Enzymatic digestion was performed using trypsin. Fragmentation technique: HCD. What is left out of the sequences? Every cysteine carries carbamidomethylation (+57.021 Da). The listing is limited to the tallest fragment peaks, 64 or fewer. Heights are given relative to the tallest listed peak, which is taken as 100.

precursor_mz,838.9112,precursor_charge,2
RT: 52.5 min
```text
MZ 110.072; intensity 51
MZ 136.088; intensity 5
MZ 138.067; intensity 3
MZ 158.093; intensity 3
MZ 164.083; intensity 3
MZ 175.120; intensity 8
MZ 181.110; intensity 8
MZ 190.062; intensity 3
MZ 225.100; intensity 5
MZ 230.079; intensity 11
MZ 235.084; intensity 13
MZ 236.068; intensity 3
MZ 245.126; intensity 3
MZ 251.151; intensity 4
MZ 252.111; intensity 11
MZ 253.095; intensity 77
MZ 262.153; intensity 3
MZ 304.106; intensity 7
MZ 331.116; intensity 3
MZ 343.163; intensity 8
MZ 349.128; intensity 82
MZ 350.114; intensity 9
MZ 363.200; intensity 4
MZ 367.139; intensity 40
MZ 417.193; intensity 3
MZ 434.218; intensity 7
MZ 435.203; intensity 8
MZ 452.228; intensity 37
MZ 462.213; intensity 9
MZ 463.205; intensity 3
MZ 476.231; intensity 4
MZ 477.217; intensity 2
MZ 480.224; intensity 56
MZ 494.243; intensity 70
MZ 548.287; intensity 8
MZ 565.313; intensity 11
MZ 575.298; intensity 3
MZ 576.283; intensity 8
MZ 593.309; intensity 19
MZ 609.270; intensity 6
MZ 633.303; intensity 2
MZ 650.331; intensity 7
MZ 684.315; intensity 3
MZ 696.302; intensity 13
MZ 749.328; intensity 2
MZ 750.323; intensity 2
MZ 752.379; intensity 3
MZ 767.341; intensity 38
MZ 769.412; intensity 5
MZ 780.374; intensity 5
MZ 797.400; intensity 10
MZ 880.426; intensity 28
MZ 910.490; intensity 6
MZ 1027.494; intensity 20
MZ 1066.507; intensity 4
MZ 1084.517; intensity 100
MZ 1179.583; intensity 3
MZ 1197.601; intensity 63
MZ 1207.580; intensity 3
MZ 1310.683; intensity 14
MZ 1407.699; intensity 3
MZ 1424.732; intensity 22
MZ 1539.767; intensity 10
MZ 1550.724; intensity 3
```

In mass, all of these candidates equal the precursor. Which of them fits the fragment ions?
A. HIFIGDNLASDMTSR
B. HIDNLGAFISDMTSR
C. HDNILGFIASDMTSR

The answer is C.

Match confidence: 99%
Fragment ions:
175.120  y1
262.153  y2
363.200  y3
494.243  y4
609.270  y5
696.302  y6
767.341  y7
880.426  y8
1027.494  y9
1084.517  y10
1197.601  y11
1310.683  y12
1424.732  y13
1539.767  y14
253.095  b2
367.139  b3
480.224  b4
593.309  b5
650.331  b6
797.400  b7
910.490  b8
158.093  y1-NH3
245.126  y2-NH3
476.231  y4-H2O
477.217  y4-NH3
749.328  y7-H2O
1066.507  y10-H2O
1179.583  y11-H2O
1407.699  y13-NH3
235.084  b2-H2O
349.128  b3-H2O
350.114  b3-NH3
462.213  b4-H2O
575.298  b5-H2O
576.283  b5-NH3
633.303  b6-NH3
780.374  b7-NH3
225.100  a2
452.228  a4
565.313  a5
230.079  internal DN
343.163  internal DNI
110.072  immonium H